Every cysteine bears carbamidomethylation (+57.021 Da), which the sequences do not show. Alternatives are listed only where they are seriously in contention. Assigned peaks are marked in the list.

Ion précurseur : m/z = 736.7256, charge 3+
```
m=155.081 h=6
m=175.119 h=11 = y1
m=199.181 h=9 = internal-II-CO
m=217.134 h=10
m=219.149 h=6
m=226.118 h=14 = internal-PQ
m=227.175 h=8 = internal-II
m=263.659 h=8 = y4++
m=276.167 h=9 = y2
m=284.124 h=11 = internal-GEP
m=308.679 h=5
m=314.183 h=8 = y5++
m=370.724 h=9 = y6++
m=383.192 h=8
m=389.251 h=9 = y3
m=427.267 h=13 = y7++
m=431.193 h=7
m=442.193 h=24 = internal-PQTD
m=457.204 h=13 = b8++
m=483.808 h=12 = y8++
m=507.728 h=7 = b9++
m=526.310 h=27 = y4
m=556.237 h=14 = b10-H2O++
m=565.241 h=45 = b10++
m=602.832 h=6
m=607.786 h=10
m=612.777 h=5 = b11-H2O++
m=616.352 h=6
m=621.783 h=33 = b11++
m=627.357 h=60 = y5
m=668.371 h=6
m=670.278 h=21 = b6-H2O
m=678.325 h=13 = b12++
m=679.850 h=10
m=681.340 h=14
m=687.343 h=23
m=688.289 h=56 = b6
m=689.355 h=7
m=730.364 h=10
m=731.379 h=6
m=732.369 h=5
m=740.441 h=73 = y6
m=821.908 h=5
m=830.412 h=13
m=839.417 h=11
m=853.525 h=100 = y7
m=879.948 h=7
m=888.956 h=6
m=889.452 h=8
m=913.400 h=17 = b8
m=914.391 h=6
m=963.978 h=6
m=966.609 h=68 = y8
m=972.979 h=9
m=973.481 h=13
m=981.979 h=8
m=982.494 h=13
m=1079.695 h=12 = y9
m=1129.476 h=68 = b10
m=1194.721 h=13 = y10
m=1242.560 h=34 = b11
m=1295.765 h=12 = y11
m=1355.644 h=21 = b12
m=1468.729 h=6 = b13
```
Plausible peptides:
  ESREGEPQTDIIILTHITR, 99%
Modified residues: none; Backbone bonds with an ion: 12 of 18; From protein: Homoserine dehydrogenase (thrA, Q0K9F8); Taxon: Cupriavidus necator; Order not shown by the fragments: E1-E6, P7-Q8

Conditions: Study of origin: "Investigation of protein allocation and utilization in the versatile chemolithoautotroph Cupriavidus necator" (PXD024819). organism=Cupriavidus necator H16. Experimental condition: strain: H16 (DSM 428); genome: GCA_000009285.2; material: whole cells; setting: chemostat steady state; medium: minimal medium, ammonium limitation (fructose carbon source); dilution rate: 0.20 per hour. Protease: trypsin. Fragmentation: HCD; instrument: Q Exactive HF.